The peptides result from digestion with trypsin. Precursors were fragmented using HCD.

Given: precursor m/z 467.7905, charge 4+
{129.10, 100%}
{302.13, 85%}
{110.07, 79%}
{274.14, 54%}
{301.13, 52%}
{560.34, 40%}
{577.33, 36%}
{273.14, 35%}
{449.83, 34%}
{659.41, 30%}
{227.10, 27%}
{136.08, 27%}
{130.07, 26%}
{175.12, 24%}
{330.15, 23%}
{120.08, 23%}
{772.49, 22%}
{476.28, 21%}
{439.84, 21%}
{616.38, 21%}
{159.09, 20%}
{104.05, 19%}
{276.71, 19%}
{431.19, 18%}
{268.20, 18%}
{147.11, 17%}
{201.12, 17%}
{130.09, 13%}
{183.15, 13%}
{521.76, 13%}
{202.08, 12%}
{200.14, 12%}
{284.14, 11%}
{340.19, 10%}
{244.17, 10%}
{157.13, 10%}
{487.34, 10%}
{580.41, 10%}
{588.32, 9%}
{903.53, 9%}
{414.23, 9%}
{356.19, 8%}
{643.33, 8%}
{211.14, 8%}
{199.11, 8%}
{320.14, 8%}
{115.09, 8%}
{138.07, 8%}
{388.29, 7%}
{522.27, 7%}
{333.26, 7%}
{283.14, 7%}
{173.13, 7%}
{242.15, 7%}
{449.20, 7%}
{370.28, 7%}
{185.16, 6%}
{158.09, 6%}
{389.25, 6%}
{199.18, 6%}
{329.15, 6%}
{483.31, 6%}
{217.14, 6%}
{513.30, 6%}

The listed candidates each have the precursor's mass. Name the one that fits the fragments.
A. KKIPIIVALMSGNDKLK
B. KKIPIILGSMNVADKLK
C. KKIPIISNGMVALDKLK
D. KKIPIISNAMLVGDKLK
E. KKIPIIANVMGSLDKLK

D
Matching b and y ions: 6 for A, 6 for B, 6 for C, 11 for D and 7 for E.

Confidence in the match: 0.99
Identified fragments:
y1+ 147.11
y3+ 388.29
y5+ 560.34
y6+ 659.41
y7+ 772.49
y8+ 903.53
y11++ 588.32
b2++ 129.10
b3+ 370.28
b5+ 580.41
b9++ 483.31
y1-NH3+ 130.09
int. GDKL 414.23
imm M 104.05